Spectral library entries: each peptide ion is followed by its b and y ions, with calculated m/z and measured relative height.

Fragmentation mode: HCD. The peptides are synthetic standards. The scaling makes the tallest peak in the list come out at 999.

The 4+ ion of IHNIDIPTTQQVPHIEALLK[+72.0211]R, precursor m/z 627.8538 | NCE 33
peak(175.119, 130) y1+;
peak(201.139, 10) y4+++;
peak(251.150, 379) b2+;
peak(297.156, 41) b5++;
peak(365.193, 173) b3+;
peak(375.235, 44) y2+;
peak(402.224, 22) b7++;
peak(478.277, 71) b4+;
peak(488.319, 59) y3+;
peak(503.272, 22) b9++;
peak(526.317, 131) y8++;
peak(574.843, 438) y9++;
peak(593.304, 709) b5+;
peak(601.403, 78) y4+;
peak(601.676, 113) y15+++;
peak(624.377, 86) y10++;
peak(672.440, 160) y5+;
peak(688.406, 66) y11++;
peak(706.388, 506) b6+;
peak(752.436, 40) y12++;
peak(801.483, 365) y6+;
peak(802.960, 150) y13++;
peak(853.483, 89) y14++;
peak(902.010, 71) y15++;
peak(904.489, 18) b8+;
peak(914.567, 266) y7+;
peak(1051.626, 74) y8+;
peak(1148.679, 999) y9+;
peak(1247.747, 66) y10+;
peak(1375.806, 41) y11+

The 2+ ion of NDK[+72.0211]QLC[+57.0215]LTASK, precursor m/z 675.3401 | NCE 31
peak(147.113, 606) y1+;
peak(230.077, 420) b2+;
peak(234.145, 517) y2+;
peak(305.182, 400) y3+;
peak(406.230, 616) y4+;
peak(430.193, 999) b3+;
peak(519.314, 287) y5+;
peak(558.252, 121) b4+;
peak(560.805, 136) y9++;
peak(602.287, 28) b10++;
peak(618.319, 56) y10++;
peak(671.336, 93) b5+;
peak(679.344, 53) y6+;
peak(1120.603, 39) y9+

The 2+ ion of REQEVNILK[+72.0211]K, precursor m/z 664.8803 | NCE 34
peak(147.113, 388) y1+;
peak(321.664, 80) b5++;
peak(347.229, 898) y2+;
peak(378.685, 95) b6++;
peak(435.227, 104) b7++;
peak(460.313, 224) y3+;
peak(543.252, 177) b4+;
peak(642.321, 84) b5+;
peak(756.363, 666) b6+;
peak(869.448, 668) b7+;
peak(982.532, 999) b8+;
peak(1182.648, 392) b9+